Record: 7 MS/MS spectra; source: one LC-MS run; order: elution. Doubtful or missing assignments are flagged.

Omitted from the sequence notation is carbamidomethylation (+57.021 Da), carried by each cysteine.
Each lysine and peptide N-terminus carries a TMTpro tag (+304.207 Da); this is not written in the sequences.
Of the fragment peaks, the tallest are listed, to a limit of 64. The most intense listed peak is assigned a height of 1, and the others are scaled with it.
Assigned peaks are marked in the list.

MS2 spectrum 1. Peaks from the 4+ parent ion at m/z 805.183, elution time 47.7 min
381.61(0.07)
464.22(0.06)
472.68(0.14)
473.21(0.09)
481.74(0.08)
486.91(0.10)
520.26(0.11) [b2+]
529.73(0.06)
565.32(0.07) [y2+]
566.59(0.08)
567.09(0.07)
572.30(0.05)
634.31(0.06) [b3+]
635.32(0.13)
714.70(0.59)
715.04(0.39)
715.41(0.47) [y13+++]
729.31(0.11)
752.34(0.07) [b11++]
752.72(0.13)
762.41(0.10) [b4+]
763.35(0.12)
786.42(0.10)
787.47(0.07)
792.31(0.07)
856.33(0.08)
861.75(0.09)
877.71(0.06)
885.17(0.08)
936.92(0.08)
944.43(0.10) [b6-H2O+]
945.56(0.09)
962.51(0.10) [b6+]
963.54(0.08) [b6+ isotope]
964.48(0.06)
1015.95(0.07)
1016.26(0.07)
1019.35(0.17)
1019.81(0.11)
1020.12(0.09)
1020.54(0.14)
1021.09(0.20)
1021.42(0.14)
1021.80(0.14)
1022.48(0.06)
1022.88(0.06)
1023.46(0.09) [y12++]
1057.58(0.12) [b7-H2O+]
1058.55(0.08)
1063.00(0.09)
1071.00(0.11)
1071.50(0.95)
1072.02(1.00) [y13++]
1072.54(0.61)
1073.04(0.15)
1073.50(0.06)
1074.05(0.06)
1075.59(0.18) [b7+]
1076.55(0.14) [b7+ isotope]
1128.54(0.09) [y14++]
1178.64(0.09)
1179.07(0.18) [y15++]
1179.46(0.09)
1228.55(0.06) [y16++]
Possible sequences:
  SQNQVTIPSQ(deam)DQEHGHKENK (65%)
  SQNQVTIPSQDQ(deam)EHGHKENK (20%)
Positional isomers that this scan does not fully resolve.

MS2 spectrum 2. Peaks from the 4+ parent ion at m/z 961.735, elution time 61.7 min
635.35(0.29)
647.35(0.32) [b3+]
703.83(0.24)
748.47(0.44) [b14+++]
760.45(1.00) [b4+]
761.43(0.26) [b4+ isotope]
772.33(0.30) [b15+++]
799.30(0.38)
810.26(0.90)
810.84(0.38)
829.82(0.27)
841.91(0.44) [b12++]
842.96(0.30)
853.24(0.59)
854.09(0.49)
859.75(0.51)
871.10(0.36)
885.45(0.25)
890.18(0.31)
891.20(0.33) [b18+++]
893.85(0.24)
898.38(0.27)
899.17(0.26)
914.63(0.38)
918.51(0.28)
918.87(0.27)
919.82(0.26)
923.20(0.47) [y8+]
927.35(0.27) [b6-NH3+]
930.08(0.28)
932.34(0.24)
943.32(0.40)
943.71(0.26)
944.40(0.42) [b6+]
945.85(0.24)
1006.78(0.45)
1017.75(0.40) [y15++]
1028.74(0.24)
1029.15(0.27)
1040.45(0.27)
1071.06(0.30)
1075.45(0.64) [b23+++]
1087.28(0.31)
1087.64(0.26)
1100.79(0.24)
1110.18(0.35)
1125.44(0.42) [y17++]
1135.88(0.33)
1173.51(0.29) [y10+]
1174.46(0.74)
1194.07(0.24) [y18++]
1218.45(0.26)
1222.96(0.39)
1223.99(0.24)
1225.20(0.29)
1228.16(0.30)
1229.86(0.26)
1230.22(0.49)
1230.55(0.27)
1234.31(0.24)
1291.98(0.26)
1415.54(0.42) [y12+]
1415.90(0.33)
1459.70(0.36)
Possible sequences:
  QITIPSQEQEHSQKAN(deam)EISYQSSSTEER (25%)
  QITIPSQEQ(deam)EHSQKANEISYQSSSTEER (20%)
  QITIPSQEQEHSQKANEISYQ(deam)SSSTEER (15%)
  QITIPSQ(deam)EQEHSQKANEISYQSSSTEER (10%)
Positional isomers that this scan does not fully resolve.

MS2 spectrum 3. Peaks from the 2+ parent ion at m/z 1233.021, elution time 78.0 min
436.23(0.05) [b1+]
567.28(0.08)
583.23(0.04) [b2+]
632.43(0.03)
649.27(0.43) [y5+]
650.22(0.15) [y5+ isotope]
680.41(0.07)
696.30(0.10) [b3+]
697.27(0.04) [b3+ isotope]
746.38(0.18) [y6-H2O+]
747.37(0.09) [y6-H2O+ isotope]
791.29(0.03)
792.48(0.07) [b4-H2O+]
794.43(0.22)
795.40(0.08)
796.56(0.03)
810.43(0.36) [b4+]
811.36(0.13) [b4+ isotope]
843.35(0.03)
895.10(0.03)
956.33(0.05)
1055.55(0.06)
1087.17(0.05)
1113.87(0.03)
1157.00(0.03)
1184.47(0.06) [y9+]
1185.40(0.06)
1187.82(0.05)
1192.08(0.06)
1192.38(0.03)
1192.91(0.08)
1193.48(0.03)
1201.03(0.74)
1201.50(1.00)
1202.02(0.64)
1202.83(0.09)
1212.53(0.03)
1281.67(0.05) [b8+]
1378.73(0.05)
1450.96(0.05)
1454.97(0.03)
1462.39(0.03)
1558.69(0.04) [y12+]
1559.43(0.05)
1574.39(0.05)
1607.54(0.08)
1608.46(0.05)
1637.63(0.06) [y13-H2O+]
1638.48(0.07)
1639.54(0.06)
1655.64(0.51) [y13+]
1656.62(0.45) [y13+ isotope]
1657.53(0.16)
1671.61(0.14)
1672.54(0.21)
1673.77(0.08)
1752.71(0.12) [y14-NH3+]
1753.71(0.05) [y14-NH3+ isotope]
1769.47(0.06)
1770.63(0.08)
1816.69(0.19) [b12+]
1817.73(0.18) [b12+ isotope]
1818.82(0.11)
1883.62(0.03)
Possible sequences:
  MM(ox)LNPPNYCEMDGQCER (40%)
  M(ox)MLNPPNYCEMDGQCER (30%)
Positional isomers that this scan does not fully resolve.

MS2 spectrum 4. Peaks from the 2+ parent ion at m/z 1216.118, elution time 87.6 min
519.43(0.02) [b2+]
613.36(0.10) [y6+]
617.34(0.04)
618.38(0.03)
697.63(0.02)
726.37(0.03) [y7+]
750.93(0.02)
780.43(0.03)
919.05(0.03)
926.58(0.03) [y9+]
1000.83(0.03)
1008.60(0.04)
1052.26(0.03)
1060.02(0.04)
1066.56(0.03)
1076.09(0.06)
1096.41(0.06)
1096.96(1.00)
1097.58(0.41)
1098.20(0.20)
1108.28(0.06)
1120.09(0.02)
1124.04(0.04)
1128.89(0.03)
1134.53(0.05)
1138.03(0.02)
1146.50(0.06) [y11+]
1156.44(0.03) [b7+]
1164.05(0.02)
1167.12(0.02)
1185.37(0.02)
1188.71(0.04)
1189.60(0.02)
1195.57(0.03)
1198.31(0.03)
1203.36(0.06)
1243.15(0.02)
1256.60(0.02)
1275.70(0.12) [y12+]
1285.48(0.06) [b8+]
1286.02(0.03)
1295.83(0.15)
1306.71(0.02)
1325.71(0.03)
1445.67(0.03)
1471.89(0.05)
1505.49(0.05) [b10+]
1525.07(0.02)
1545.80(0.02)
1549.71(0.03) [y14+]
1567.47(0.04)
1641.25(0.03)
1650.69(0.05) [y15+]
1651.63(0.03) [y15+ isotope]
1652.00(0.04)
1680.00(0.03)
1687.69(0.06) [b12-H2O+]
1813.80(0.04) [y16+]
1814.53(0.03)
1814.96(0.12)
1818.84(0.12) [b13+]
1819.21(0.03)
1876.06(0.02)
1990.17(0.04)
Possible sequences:
  N(deam)VVYTCNEGYSLIGNPVAR (65%)
  NVVYTCN(deam)EGYSLIGNPVAR (30%)
Positional isomers that this scan does not fully resolve.

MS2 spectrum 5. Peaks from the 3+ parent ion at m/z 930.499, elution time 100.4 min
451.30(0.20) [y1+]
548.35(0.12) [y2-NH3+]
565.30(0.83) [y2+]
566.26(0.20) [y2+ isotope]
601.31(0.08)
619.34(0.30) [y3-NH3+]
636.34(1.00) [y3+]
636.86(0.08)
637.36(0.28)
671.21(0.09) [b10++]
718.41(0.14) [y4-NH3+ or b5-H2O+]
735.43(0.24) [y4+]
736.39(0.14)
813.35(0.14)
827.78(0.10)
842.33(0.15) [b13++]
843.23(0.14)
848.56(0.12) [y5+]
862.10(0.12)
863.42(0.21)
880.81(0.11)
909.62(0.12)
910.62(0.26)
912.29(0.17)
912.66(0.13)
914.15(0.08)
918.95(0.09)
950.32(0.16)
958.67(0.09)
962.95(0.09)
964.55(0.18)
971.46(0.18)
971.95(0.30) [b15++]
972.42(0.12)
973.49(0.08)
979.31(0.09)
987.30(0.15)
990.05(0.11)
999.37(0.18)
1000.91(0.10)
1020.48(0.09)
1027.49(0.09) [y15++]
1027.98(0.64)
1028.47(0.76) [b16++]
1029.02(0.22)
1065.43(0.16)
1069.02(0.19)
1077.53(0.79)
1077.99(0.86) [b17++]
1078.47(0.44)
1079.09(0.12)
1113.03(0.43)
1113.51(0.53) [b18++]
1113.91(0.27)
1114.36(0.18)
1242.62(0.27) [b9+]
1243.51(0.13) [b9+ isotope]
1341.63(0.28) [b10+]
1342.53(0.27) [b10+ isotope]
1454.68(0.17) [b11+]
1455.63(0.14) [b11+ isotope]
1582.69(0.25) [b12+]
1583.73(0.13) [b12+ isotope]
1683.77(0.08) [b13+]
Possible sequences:
  TQ(deam)GGSQTNYVLQTEELVANK (75%)
  TQGGSQTN(deam)YVLQTEELVANK (10%)
Positional isomers that this scan does not fully resolve.

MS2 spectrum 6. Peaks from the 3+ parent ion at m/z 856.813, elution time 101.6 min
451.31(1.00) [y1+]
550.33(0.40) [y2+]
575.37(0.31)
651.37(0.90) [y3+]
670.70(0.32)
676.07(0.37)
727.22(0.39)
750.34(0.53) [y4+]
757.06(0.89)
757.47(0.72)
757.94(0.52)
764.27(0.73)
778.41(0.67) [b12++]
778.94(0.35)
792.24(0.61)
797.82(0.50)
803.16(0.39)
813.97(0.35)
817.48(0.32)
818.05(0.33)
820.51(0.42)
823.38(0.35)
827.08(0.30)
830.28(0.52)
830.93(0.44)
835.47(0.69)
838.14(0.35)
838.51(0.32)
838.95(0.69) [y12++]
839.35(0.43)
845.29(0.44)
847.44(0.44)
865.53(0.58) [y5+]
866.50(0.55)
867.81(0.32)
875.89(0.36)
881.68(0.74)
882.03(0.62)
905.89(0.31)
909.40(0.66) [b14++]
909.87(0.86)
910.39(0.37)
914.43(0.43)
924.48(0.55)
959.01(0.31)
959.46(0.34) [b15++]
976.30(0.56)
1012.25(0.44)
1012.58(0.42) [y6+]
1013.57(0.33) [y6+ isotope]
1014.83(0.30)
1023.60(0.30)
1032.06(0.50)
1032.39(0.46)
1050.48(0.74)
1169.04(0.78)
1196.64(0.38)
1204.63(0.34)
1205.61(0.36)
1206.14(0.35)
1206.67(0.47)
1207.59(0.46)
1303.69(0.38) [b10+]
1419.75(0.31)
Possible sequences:
  SVTVAEGLIEDHFDVTVK as its M+1 isotope (99%)

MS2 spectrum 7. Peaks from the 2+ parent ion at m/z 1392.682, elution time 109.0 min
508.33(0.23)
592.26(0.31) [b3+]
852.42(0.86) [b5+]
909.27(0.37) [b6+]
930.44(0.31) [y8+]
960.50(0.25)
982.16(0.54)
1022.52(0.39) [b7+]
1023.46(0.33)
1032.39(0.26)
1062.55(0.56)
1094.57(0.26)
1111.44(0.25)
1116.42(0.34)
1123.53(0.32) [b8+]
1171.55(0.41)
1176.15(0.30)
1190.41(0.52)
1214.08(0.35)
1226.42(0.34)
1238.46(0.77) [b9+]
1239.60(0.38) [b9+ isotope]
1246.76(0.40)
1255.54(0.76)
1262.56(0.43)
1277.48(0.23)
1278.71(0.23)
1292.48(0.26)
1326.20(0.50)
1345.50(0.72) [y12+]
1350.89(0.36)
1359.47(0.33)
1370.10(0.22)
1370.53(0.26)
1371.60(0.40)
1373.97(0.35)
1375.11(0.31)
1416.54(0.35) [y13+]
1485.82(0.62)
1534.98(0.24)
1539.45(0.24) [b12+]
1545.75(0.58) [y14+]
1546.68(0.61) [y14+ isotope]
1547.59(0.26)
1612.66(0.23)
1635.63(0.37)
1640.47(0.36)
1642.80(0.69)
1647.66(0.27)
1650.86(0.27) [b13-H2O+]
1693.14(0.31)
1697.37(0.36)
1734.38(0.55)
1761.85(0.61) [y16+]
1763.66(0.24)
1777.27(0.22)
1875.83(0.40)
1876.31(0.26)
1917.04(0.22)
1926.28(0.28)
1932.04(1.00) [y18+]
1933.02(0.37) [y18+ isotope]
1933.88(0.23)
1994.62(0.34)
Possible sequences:
  DTAFLGITDEATEGQFMYVTGGR as its M+1 isotope (90%)

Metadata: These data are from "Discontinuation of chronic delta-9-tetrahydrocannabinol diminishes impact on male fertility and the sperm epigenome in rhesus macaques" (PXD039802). The analysed material came from Macaca mulatta. The peptides result from digestion with trypsin. Instrument used: Orbitrap Fusion. Low-resolution MS/MS; allow 0.5 m/z on fragment masses.